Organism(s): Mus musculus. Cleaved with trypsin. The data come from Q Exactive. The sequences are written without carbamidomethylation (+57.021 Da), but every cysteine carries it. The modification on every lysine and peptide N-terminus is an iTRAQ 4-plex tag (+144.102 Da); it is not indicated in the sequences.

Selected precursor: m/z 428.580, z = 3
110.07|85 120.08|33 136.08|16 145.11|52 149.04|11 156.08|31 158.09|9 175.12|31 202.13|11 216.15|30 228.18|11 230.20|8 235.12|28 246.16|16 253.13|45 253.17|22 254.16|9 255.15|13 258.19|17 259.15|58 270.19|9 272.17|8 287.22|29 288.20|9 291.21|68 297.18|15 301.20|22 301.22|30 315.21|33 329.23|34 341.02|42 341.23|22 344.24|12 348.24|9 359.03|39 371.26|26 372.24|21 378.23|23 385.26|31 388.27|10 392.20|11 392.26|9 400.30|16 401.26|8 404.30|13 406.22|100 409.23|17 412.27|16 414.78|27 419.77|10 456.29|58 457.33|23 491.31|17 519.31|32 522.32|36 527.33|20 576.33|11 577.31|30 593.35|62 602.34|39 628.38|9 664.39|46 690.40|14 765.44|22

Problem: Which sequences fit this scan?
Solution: NFLTAAIRPH (strong)

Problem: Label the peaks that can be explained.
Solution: 110.07: Imm-H | 120.08: Imm-F | 145.11: intact tag | 156.08: y1 | 235.12: y2-H2O | 253.13: y2 | 254.16: internal RP | 259.15: b1 | 270.19: internal IR | 297.18: y5++ | 341.23: internal AIR | 378.23: a2 | 392.20: y3-NH3 | 406.22: b2 | 409.23: y3 | 412.27: internal AAIR | 491.31: a3 | 519.31: b3 | 522.32: y4 | 576.33: y5-NH3 | 593.35: y5 | 602.34: b4-H2O | 664.39: y6 | 765.44: y7